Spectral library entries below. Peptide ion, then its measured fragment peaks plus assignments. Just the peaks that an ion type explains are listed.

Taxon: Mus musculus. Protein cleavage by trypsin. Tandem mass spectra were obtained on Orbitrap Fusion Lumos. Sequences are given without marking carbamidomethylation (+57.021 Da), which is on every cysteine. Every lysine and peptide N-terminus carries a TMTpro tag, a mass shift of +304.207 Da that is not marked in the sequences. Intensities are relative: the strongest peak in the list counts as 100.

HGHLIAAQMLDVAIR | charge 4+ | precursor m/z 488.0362
[101.071,6.3] <imm. Q>
[104.053,37.7] <imm. M>
[110.072,44.5] <imm. H>
[175.119,34.2] <y_1>
[187.109,7.9] <int. DV-CO>
[215.104,6.5] <int. DV>
[221.642,19.8] <b_1²⁺>
[271.177,23.0] <y_2-NH3>
[305.219,9.1] <cleaved tag>
[318.682,97.6] <b_3²⁺>
[359.242,24.7] <y_3>
[375.224,87.4] <b_4²⁺>
[414.280,8.2] <a_1>
[431.765,41.3] <b_5²⁺>
[442.275,100.0] <b_1>
[458.311,31.7] <y_4>
[467.285,48.7] <b_6²⁺>
[499.299,9.0] <b_2>
[502.803,23.9] <b_7²⁺>
[573.336,44.4] <y_5>
[636.359,20.3] <b_3>
[686.427,18.2] <y_6>
[749.443,8.9] <b_4>
[817.476,7.4] <y_7>
Probability: 0.99

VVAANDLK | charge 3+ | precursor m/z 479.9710
[186.088,10.2] <int. AN>
[230.079,12.6] <int. ND>
[305.216,24.6] <cleaved tag>
[376.290,21.0] <a_1>
[404.285,62.8] <b_1>
[451.323,100.0] <y_1>
[475.360,5.2] <a_2>
[503.353,67.9] <b_2>
[546.389,5.5] <a_3>
[564.409,17.6] <y_2>
[574.392,76.0] <b_3>
[645.425,26.8] <b_4>
[874.495,7.8] <b_6>
Probability: 0.99